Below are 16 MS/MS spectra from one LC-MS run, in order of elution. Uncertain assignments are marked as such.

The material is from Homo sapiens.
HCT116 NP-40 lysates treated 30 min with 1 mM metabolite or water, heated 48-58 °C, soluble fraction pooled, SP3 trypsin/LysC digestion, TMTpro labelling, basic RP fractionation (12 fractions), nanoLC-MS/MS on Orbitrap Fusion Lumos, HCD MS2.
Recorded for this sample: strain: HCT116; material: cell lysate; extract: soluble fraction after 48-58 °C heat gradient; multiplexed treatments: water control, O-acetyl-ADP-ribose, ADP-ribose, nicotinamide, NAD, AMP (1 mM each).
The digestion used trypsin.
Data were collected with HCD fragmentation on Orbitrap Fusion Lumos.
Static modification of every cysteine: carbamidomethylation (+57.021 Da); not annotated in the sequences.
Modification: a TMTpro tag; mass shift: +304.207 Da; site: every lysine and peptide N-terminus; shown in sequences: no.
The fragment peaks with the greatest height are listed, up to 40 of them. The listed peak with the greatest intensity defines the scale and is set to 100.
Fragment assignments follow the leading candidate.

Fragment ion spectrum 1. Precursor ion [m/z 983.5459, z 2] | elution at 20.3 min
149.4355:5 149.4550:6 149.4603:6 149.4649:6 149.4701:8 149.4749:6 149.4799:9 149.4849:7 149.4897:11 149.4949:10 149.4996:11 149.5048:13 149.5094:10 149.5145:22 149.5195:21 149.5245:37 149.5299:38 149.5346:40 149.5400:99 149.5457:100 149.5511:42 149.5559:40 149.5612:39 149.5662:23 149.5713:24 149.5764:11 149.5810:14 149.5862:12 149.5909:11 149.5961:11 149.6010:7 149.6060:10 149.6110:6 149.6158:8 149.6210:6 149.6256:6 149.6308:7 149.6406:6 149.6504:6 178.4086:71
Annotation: no ion series assigned
Call: SAGQDINLNSPNK
Posterior probability: 0.60

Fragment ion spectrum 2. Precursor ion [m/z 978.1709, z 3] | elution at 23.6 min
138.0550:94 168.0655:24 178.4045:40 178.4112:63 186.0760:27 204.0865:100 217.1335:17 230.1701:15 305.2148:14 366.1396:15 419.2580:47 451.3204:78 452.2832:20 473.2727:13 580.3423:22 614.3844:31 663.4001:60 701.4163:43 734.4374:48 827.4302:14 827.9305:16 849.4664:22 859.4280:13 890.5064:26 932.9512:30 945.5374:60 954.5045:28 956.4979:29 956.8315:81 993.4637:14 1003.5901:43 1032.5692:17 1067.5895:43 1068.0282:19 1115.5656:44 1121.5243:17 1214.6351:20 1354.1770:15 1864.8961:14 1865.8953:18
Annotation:
451.32	y1 +K
663.40	y3 +PD
734.44	y4 +A
849.47	y5 +D
1115.57	y7 +HE
1214.64	y8 +V
1864.90	y14
932.95	y14++
452.28	b1 +F
580.34	b2 +Q
954.50	b5 +M[Oxidation]QV
1067.59	b6 +L
859.43	b12++
890.51	b5-CH4SO
1003.59	b6-CH4SO
956.50	prec-CH4SO+++
305.21	tag ion
956.83	prec-CH4SO+++ 13C
1865.90	y14 13C
Call: FQM[Oxidation]QVLPQCGHAVHEDAPDK isolated at M+1
Posterior probability: 0.90

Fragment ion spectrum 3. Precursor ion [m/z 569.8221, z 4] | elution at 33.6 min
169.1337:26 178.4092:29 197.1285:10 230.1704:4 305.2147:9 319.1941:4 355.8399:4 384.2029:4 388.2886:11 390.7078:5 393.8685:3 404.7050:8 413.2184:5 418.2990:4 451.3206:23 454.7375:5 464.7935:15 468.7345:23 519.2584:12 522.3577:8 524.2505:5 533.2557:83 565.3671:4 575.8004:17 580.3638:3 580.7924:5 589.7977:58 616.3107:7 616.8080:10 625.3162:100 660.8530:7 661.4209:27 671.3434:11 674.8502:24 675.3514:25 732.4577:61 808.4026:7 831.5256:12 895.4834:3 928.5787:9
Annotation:
451.32	y1 +K
661.42	y3 +N[Ammonia-loss]L
732.46	y4 +A
831.53	y5 +V
928.58	y6 +P
464.79	y6++
671.34	b3 +NHD
808.40	b4 +H
404.71	b4++
468.73	b5++ +Q
533.26	b6++ +E
355.84	b6+++
589.80	b7++ +I
625.32	b8++ +A
674.85	b9++ +V
524.25	b6-H2O++
580.79	b7-H2O++
616.31	b8-H2O++
616.81	b8-NH3++
169.13	internal-VP-CO
197.13	internal-VP
305.21	tag ion
675.35	b9++ 13C
Call: NHDHQEIAVPVAN[Ammonia-loss]LK
Posterior probability: 0.75

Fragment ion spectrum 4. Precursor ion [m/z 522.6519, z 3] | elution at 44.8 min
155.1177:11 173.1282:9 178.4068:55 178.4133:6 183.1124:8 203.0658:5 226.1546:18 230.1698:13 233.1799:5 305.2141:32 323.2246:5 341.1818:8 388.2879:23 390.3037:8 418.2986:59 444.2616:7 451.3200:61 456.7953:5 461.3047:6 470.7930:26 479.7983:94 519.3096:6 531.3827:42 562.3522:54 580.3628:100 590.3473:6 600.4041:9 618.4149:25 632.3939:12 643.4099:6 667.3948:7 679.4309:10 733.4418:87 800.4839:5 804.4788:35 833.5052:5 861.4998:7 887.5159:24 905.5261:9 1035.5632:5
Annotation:
451.32	y1 +K
580.36	y2 +E
679.43	y3 +V
833.51	y5 +AT[Dehydrated]
1035.56	y7 +SD
418.30	b1 +L
531.38	b2 +L
618.41	b3 +S
733.44	b4 +D
804.48	b5 +A
887.52	b6 +T[Dehydrated]
562.35	y2-H2O
600.40	b3-H2O
390.30	a1
155.12	internal-T[Dehydrated]V-CO
183.11	internal-T[Dehydrated]V
203.07	internal-SD
305.21	tag ion
Call: LLSDAT[Dehydrated]VEK
Posterior probability: 0.90

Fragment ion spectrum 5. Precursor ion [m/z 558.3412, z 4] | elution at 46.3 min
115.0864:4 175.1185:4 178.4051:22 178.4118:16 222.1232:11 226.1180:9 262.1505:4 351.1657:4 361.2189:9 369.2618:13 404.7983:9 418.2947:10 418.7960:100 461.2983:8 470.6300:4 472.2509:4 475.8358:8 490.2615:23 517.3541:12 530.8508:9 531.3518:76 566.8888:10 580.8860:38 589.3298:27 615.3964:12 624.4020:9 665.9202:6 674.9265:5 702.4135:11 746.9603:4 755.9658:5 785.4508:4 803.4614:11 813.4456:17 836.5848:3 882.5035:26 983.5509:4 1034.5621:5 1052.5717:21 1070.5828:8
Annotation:
175.12	y1 +R
262.15	y2 +S
361.22	y3 +V
490.26	y4 +E
589.33	y5 +V
702.41	y6 +L
785.45	y7 +T[Dehydrated]
882.50	y8 +P
983.55	y9 +T
1070.58	y10 +S
369.26	b1++ +K
836.58	b2 +V
418.80	b2++
531.35	b4++ +PQ
580.89	b5++ +V
624.40	b6++ +S
674.93	b7++ +T
472.25	y4-H2O
1052.57	y10-H2O
615.40	b6-H2O++
665.92	b7-H2O++
755.97	b9-H2O++
226.12	internal-PQ
Call: KVPQVSTPT[Dehydrated]LVEVSR
Posterior probability: 0.55
Close rivals: KVPQVST[Dehydrated]PTLVEVSR (prob. 0.25)
The fragments leave the site open.

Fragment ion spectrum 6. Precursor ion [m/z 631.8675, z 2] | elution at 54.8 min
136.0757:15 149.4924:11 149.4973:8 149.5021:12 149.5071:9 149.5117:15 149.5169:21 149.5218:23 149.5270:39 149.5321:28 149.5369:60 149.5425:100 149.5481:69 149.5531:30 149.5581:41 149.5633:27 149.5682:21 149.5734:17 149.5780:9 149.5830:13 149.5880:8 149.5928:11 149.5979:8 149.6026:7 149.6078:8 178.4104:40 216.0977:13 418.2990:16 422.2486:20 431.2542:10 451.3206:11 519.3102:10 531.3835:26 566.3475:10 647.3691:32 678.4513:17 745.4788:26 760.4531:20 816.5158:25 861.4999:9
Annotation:
519.31	b2 +VD
647.37	b3 +Q
760.45	b4 +L
861.50	b5 +T
Call: VDQLTAQLA
Posterior probability: 0.50

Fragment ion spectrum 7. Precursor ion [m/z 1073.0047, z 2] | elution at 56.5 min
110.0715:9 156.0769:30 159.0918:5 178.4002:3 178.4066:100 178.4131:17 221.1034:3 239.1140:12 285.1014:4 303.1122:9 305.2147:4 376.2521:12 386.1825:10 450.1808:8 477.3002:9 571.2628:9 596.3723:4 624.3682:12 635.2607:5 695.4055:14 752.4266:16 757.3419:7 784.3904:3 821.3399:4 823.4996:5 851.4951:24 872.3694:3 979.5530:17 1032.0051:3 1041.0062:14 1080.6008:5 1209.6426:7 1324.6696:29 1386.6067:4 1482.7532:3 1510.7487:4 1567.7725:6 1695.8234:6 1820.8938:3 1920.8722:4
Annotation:
156.08	y1 +H
303.11	y2 +M[Oxidation]
450.18	y3 +F
635.26	y5 +GQ
821.34	y6 +W
376.25	b1 +A
477.30	b2 +T
624.37	b3 +F
695.41	b4 +A
752.43	b5 +G
851.50	b6 +V
979.55	b7 +Q
1080.60	b8 +T
1209.64	b9 +E
1324.67	b10 +D
1510.75	b11 +W
1567.77	b12 +G
1695.82	b13 +Q
239.11	y2-CH4SO
285.10	y2-H2O
386.18	y3-CH4SO
571.26	y5-CH4SO
757.34	y6-CH4SO
872.37	y7-CH4SO
1386.61	y12-CH4SO
596.37	a3
823.50	a6
1482.75	a11
1041.01	prec-CH4SO++
110.07	imm(H)
159.09	imm(W)
305.21	tag ion
Call: ATFAGVQTEDWGQFM[Oxidation]H
Posterior probability: 0.99

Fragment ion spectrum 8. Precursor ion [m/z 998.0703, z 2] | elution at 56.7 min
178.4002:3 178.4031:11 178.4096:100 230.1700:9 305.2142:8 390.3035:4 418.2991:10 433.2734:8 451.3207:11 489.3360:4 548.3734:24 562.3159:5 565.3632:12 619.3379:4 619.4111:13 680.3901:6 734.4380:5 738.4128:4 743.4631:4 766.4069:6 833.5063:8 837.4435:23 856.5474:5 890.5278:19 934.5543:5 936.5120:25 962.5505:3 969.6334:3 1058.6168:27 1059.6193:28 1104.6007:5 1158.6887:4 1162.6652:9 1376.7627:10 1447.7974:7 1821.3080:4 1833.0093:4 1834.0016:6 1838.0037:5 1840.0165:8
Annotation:
451.32	y1 +K
565.36	y2 +N
680.39	y3 +D
890.53	y5 +PL
1058.62	y7 +PA
433.27	b1 +Q
562.32	b2 +E
619.34	b3 +G
766.41	b4 +F
837.44	b5 +A
936.51	b6 +V
1104.60	b8 +PA
738.41	a4
305.21	tag ion
1059.62	y7 13C
Call: QEGFAVPAPLDNK isolated at M+1
Posterior probability: 0.99

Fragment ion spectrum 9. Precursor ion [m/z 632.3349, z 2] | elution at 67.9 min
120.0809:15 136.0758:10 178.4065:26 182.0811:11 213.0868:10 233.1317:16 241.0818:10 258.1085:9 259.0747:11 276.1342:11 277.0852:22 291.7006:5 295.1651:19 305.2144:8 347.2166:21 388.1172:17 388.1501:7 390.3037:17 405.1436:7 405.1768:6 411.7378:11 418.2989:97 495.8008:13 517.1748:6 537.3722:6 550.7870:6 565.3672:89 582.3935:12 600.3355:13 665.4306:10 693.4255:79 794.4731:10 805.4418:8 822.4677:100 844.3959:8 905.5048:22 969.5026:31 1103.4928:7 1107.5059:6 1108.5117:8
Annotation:
182.08	y1 +Y
295.17	y2 +L
418.30	b1 +I
565.37	b2 +F
693.43	b3 +Q
822.47	b4 +E
969.50	b5 +M[Oxidation]
805.44	b4-NH3
905.50	b5-CH4SO
390.30	a1
537.37	a2
665.43	a3
794.47	a4
600.34	prec-CH4SO++
258.11	internal-QE
259.07	internal-EM[Oxidation]-H2O
276.13	internal-FQ
277.09	internal-EM[Oxidation]
405.14	internal-QEM[Oxidation]
405.18	internal-FQE
120.08	imm(F)
136.08	imm(Y)
305.21	tag ion
Call: IFQEM[Oxidation]LY
Posterior probability: 0.99

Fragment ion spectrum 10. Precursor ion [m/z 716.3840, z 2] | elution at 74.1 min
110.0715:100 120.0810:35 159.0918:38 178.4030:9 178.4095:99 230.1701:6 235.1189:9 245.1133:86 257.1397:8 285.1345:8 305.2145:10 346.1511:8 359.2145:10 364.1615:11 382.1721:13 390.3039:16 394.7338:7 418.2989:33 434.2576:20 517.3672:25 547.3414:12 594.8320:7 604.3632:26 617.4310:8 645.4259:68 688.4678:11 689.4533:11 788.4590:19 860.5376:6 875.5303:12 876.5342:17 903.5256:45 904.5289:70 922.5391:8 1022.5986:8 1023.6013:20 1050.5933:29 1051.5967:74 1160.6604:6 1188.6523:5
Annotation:
245.11	y2 +PE
382.17	y3 +H
434.26	b1 +E
547.34	b2 +I
604.36	b3 +G
903.53	b5 +LW
1050.59	b6 +F
364.16	y3-H2O
875.53	a5
1022.60	a6
235.12	internal-HP
257.14	internal-FH-CO
285.13	internal-FH
110.07	imm(H)
120.08	imm(F)
159.09	imm(W)
305.21	tag ion
Call: EIGLWFHPE
Posterior probability: 0.99

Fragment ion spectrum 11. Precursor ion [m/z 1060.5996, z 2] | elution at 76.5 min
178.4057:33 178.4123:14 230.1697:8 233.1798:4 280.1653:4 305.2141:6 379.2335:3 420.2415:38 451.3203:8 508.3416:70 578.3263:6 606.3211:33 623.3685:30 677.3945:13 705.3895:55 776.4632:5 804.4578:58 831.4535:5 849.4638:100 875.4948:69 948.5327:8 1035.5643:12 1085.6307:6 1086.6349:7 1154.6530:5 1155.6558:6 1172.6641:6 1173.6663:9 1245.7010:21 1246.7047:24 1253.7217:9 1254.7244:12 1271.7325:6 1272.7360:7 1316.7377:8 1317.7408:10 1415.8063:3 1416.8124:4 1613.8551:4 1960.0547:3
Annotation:
451.32	y1 +K
508.34	y2 +G
623.37	y3 +N[Deamidated]
849.46	y5 +PE
948.53	y6 +V
1035.56	y7 +S
1245.70	y9 +PI
1316.74	y10 +A
1415.81	y11 +V
420.24	b1 +D
606.32	b2 +W
705.39	b3 +V
804.46	b4 +V
875.49	b5 +A
1085.63	b7 +PI
1172.66	b8 +S
1271.73	b9 +V
831.45	y5-H2O
1154.65	b8-H2O
1253.72	b9-H2O
578.33	a2
677.39	a3
776.46	a4
305.21	tag ion
1086.63	b7 13C
1155.66	b8-H2O 13C
1246.70	y9 13C
1254.72	b9-H2O 13C
1272.74	b9 13C
1317.74	y10 13C
1416.81	y11 13C
Call: DWVVAPISVPEN[Deamidated]GK
Posterior probability: 0.99

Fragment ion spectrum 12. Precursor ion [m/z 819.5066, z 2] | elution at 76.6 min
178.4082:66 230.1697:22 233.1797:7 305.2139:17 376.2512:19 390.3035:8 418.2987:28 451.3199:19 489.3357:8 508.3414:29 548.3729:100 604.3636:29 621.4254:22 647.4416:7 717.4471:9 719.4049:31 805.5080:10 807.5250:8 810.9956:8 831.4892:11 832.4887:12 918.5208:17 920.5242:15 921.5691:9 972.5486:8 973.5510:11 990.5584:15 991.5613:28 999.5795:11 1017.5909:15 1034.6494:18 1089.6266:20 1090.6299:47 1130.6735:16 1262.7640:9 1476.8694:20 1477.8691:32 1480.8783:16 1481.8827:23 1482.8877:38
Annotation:
451.32	y1 +K
508.34	y2 +G
621.43	y3 +L
807.53	y5 +SV
921.57	y6 +N
1034.65	y7 +L
1262.76	y9 +LD
376.25	b1 +A
489.34	b2 +L
604.36	b3 +D
717.45	b4 +L
831.49	b5 +N
918.52	b6 +S
1017.59	b7 +V
1130.67	b8 +L
999.58	b7-H2O
811.00	prec-NH3++
305.21	tag ion
Call: ALDLNSVLGK
Posterior probability: 0.99

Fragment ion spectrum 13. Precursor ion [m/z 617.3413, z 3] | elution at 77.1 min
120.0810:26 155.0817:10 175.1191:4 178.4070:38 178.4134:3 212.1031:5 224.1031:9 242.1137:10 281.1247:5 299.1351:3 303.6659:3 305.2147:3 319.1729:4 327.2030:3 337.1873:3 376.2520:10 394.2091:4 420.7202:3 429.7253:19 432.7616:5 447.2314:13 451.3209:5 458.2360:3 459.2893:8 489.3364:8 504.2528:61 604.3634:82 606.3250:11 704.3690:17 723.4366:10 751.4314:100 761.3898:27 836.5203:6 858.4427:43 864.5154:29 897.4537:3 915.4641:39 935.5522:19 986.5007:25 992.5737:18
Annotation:
175.12	y1 +R
319.17	y3 +SG
447.23	y5 +GA
504.25	y6 +G
704.37	y8 +SL
761.39	y9 +G
858.44	y10 +P
429.73	y10++
915.46	y11 +G
458.24	y11++
986.50	y12 +A
376.25	b1 +A
489.34	b2 +L
604.36	b3 +D
751.43	b4 +F
864.52	b5 +L
935.55	b6 +A
992.57	b7 +G
420.72	y10-H2O++
897.45	y11-H2O
723.44	a4
836.52	a5
155.08	internal-GP
212.10	internal-GPG
224.10	internal-PGS-H2O
242.11	internal-PGS
299.14	internal-GPGS
120.08	imm(F)
305.21	tag ion
Call: ALDFLAGPGSLGGASGR
Posterior probability: 0.99

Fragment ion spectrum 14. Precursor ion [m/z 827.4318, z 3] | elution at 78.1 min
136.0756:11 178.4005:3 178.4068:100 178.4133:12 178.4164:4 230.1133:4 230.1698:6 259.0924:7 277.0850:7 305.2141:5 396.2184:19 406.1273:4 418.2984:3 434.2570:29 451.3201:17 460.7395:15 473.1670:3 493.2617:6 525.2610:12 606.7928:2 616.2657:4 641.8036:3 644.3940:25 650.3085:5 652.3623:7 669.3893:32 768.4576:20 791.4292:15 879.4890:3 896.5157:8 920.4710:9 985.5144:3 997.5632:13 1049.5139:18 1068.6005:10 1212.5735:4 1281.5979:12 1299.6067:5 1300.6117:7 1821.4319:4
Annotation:
451.32	y1 +K
669.39	y2 +W[Dioxidation]
768.46	y3 +V
896.52	y4 +Q
997.56	y5 +T
1068.60	y6 +A
434.26	b1 +E
644.39	b3 +PL
791.43	b4 +M[Oxidation]
920.47	b5 +E
1049.51	b6 +E
1212.57	b7 +Y
1299.61	b8 +S
652.36	y2-NH3
879.49	y4-NH3
985.51	b6-CH4SO
1281.60	b8-H2O
230.11	internal-TQ
259.09	internal-EE
277.09	internal-M[Oxidation]E
406.13	internal-M[Oxidation]EE
616.27	internal-PLM[Oxidation]EE
136.08	imm(Y)
305.21	tag ion
1300.61	b8 13C
Call: EPLM[Oxidation]EEYSIATQVW[Dioxidation]K
Posterior probability: 0.90

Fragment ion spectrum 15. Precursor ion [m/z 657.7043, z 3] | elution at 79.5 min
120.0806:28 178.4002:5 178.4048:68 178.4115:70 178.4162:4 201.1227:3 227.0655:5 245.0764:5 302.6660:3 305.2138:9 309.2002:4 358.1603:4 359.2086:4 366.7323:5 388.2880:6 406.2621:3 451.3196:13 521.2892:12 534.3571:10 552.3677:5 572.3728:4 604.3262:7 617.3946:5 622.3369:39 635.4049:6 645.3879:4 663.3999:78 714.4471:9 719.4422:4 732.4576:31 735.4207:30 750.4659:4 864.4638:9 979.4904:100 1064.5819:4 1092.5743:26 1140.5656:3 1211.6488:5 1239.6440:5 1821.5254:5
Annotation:
451.32	y1 +K
552.37	y2 +T
635.40	y3 +T[Dehydrated]
732.46	y4 +P
366.73	y4++
406.26	b1 +T
521.29	b2 +D
622.34	b3 +T
735.42	b4 +L
864.46	b5 +E
979.49	b6 +D
1092.57	b7 +L
1239.64	b8 +F
534.36	y2-H2O
617.39	y3-H2O
309.20	y3-H2O++
714.45	y4-H2O
604.33	b3-H2O
1064.58	a7
1211.65	a8
227.07	internal-ED-H2O
245.08	internal-ED
358.16	internal-LED
120.08	imm(F)
305.21	tag ion
Call: TDTLEDLFPT[Dehydrated]TK
Posterior probability: 0.75
Close rivals: TDTLEDLFPTT[Dehydrated]K (prob. 0.15)
The fragments leave the site open.

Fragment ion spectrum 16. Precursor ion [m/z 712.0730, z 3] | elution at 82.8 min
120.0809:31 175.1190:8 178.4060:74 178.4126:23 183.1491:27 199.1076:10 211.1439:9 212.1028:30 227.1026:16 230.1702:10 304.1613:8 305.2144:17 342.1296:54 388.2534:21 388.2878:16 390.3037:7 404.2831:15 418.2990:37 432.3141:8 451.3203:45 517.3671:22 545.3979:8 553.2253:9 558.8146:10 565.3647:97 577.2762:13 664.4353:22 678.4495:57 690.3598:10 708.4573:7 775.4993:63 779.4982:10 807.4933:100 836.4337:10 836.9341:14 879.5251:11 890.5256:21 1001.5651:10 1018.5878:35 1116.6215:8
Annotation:
451.32	y1 +K
775.50	y4 +PLN
388.25	y4++
890.53	y5 +D
1116.62	y7 +PE
558.81	y7++
418.30	b1 +L
565.36	b2 +F
678.45	b3 +L
807.49	b4 +E
1018.59	b6 +PN
1001.57	b6-NH3
390.30	a1
779.50	a4
183.15	internal-PL-CO
199.11	internal-EP-CO
211.14	internal-PL
212.10	internal-PN
227.10	internal-EP
342.13	internal-PED
553.23	internal-PNPED
120.08	imm(F)
305.21	tag ion
Call: LFLEPNPEDPLNK
Posterior probability: 0.99